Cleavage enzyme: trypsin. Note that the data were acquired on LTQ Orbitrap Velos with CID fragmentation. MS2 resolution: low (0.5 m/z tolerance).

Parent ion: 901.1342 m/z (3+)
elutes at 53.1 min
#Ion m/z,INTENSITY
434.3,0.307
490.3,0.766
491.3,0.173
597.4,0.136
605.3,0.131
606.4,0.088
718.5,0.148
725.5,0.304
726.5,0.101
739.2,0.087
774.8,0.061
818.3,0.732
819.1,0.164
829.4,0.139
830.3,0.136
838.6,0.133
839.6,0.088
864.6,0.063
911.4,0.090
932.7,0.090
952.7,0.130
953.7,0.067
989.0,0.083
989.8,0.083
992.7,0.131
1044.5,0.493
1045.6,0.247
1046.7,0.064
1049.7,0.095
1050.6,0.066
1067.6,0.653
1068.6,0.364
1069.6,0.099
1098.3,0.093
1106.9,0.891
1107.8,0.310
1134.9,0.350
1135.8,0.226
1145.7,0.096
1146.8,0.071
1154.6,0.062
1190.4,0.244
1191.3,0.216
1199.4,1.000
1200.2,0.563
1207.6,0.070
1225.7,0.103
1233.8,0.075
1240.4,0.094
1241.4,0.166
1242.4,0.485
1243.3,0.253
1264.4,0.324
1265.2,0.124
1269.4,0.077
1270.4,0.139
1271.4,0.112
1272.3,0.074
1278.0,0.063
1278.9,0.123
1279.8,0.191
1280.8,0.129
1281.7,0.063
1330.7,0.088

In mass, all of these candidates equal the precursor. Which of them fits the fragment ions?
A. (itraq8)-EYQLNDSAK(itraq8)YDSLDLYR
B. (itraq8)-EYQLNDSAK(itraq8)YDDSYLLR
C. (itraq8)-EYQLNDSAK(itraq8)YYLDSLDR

C. Matches among the b and y ions: 19 for A, 20 for B and 23 for C.

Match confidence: near certain, 99%
Peak identities: b1 = 434.3; y4 = 490.3; y4 M+1 = 491.3; b2 = 597.4; y5 = 605.3; y6 = 718.5; b3 = 725.5; b3 M+1 = 726.5; y9++ = 739.2; y11++ = 818.3; b9++ = 829.4; b4 = 838.6; b4 M+1 = 839.6; y7-NH3 = 864.6; b10++ = 911.4; y13++ = 932.7; b5 = 952.7; b5 M+1 = 953.7; y14++ = 989.0; b11++ = 992.7; y8 = 1044.5; y8 M+1 = 1045.6; b6 = 1067.6; b6 M+1 = 1068.6; b13++ = 1106.9; y16++ = 1134.9; b7 = 1154.6; b8-H2O = 1207.6; b8 = 1225.7; b16++ = 1264.4